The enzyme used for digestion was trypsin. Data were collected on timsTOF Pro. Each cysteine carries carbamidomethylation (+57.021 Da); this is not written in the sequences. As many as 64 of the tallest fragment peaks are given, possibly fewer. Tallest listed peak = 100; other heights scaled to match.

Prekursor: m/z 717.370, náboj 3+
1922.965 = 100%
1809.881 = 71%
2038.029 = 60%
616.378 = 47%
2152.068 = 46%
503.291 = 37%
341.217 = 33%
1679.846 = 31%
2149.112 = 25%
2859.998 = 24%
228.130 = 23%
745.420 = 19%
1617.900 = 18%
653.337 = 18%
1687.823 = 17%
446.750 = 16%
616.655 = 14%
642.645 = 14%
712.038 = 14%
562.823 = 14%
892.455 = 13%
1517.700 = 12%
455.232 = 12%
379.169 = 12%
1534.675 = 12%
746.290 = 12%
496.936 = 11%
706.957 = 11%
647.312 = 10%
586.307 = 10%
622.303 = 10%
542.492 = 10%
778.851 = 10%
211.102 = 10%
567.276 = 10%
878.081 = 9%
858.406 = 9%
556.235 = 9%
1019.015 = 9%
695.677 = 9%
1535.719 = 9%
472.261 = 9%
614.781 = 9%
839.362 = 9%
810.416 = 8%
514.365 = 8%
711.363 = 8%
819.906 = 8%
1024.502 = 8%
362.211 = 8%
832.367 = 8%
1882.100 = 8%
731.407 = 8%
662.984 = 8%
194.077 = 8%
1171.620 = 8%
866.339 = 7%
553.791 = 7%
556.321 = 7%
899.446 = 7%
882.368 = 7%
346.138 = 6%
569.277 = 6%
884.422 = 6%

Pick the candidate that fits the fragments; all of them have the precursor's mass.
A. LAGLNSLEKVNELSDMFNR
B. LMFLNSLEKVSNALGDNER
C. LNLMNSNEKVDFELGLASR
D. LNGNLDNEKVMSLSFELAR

C
b and y ion matches: 2 for A, 1 for B, 12 for C and 4 for D.

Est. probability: 0.99
Explained peaks: 503.291 = y5+; 616.378 = y6+; 745.420 = y7+; 446.750 = y8++; 553.791 = y10++; 1809.881 = y16+; 1922.965 = y17+; 1019.015 = y18++; 228.130 = b2+; 341.217 = b3+; 472.261 = b4+; 586.307 = b5+; 455.232 = b4-NH3+; 569.277 = b5-NH3+; 1517.700 = b13-NH3+; 1687.823 = b15-NH3+; 711.363 = prec-H2O+++